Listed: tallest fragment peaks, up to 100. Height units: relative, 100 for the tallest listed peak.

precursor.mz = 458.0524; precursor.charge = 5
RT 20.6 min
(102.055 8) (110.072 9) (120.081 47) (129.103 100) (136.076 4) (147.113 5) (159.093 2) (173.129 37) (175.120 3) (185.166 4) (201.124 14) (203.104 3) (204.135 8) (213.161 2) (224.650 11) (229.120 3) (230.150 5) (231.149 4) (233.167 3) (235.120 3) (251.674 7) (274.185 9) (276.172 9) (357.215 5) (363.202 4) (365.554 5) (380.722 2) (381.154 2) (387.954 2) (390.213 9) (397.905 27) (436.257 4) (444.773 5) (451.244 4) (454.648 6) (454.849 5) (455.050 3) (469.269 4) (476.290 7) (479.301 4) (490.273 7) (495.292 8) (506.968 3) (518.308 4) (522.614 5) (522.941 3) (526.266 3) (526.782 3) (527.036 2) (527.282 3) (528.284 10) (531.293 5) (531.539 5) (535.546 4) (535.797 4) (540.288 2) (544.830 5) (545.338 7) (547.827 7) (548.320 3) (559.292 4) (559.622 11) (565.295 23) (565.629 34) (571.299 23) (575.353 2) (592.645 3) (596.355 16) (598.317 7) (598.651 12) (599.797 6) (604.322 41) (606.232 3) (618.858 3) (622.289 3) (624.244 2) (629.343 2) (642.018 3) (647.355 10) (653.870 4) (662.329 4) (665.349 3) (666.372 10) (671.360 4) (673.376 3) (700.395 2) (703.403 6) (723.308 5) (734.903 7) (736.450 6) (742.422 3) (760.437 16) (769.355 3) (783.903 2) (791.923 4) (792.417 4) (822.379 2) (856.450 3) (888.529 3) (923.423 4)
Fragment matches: 102.06 -> Imm-E, 110.07 -> Imm-H, 120.08 -> Imm-F, 129.10 -> y1-H2O, 147.11 -> y1, 159.09 -> Imm-W, 204.14 -> y2, 276.17 -> b2, 363.20 -> b3, 380.72 -> y6^2, 381.15 -> int(ENH), 390.21 -> y3, 436.26 -> y7-NH3^2, 444.77 -> y7^2, 454.65 -> precursor-NH3^5, 454.85 -> precursor-NH3^5 isotope, 455.05 -> precursor-NH3^5 2nd isotope, 476.29 -> b4, 490.27 -> y13^3, 495.29 -> y8^2, 518.31 -> y4, 526.27 -> b10-H2O^2, 528.28 -> y14^3, 544.83 -> y9^2, 571.30 -> y15^3, 575.35 -> b5, 599.80 -> b11^2, 604.32 -> y16^3, 629.34 -> y5-H2O, 642.02 -> y17^3, 647.36 -> y5, 666.37 -> y12^2, 734.90 -> y13^2, 742.42 -> y6-H2O, 760.44 -> y6, 791.92 -> y14^2, 856.45 -> y15^2, 888.53 -> y7
Rank 1: FKSLVENHGGEVTKLEKWGK, 99%
Mods: none | Monoisotopic mass: 2285.2168 Da | Error: +3.8 ppm | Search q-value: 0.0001 | Protein match: Small ribosomal subunit protein bS6 (rpsF, A0A1M6D3X8) | Measured neutral mass: 2285.226 Da | Stretches of unproven order: F1-K2, G9-E11

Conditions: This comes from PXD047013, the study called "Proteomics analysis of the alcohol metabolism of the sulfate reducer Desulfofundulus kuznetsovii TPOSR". Sample species: Desulfofundulus sp. TPOSR. Sample details: strain: TPOSR (DSM 110707); genome: GCF_011393055.1; material: cells; treatment: lactate (20 mM) as electron donor; time: mid-exponential phase. Proteolysis: trypsin. Fragmentation by HCD; spectra measured on Orbitrap Exploris 480.